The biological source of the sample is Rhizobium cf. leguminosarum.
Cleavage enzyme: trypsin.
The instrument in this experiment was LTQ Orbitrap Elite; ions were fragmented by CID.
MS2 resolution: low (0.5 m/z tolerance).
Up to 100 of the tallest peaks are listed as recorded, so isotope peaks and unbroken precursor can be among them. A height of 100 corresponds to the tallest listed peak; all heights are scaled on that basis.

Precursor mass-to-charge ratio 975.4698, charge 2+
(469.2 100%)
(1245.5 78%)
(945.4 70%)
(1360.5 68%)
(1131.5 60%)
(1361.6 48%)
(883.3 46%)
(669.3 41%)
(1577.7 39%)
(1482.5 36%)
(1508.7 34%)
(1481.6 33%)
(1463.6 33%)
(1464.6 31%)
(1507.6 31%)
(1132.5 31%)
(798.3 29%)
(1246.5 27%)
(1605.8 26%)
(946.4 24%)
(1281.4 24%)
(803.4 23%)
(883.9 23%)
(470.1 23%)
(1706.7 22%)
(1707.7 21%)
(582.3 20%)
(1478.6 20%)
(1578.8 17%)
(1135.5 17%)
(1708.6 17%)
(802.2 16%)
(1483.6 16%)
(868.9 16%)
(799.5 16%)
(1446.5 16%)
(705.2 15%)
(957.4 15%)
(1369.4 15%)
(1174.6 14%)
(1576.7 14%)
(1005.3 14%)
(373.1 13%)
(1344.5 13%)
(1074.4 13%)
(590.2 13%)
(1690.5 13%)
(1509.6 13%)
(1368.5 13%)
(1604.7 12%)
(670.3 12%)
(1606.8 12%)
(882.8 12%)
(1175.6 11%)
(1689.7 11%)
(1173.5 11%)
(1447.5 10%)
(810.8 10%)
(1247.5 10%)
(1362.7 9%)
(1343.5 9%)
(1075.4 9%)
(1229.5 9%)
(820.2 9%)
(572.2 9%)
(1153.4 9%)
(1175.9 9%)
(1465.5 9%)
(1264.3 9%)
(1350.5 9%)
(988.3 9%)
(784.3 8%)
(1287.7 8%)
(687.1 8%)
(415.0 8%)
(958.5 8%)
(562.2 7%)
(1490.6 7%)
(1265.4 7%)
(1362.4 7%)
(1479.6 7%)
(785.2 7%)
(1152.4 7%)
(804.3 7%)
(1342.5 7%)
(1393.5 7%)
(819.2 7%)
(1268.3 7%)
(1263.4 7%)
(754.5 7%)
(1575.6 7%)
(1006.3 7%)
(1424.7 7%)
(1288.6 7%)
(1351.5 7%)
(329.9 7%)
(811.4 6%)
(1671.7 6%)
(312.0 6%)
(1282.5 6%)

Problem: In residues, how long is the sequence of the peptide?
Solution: 17 residues.

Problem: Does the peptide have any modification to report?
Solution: No, nothing to report.

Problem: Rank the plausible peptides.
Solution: LTDLFDNGEFESLPQPK
Probability correct: 0.90

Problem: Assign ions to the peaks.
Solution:
m/z 469.2: y4
m/z 1245.5: y11
m/z 945.4: y8
m/z 1360.5: y12
m/z 1131.5: y10
m/z 1361.6: y12 isotope
m/z 669.3: y6
m/z 1482.5: b13 isotope
m/z 1508.7: y13 isotope
m/z 1481.6: b13
m/z 1463.6: b13-H2O
m/z 1464.6: b13-H2O isotope
m/z 1507.6: y13
m/z 1132.5: y10 isotope
m/z 798.3: y7
m/z 1246.5: y11 isotope
m/z 946.4: y8 isotope
m/z 1281.4: b11
m/z 470.1: y4 isotope
m/z 1706.7: b15
m/z 1707.7: b15 isotope
m/z 582.3: y5
m/z 802.2: b7-NH3
m/z 799.5: y7 isotope
m/z 705.2: b6
m/z 1005.3: b9
m/z 1074.4: y9
m/z 590.2: b5
m/z 1690.5: b15-NH3 isotope
m/z 1368.5: b12
m/z 670.3: y6 isotope
m/z 1689.7: b15-NH3
m/z 810.8: y14^2+
m/z 1343.5: y12-NH3
m/z 1075.4: y9 isotope
m/z 572.2: b5-H2O
m/z 1350.5: b12-H2O
m/z 988.3: b9-NH3
m/z 687.1: b6-H2O
m/z 415.0: a4
m/z 562.2: a5
m/z 1490.6: y13-NH3
m/z 1152.4: b10
m/z 1342.5: y12-H2O
m/z 819.2: b7
m/z 1263.4: b11-H2O
m/z 754.5: y13^2+
m/z 1006.3: b9 isotope
m/z 329.9: b3
m/z 312.0: b3-H2O
m/z 1282.5: b11 isotope

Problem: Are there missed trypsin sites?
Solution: Missed sites: 0.

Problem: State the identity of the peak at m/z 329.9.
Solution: For m/z 329.9, the assignment is b3: the first 3 residues (LTD), charge 1+.

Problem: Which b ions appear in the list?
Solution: b3, b5, b6, b7, b9, b10, b11, b12, b13 and b15.

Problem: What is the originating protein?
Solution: Acetyl-coenzyme A carboxylase carboxyl transferase subunit beta (accD, A0A1S9GVW8, Rhizobium laguerreae), residues 63 to 79; number of other genes with the same peptide: 1.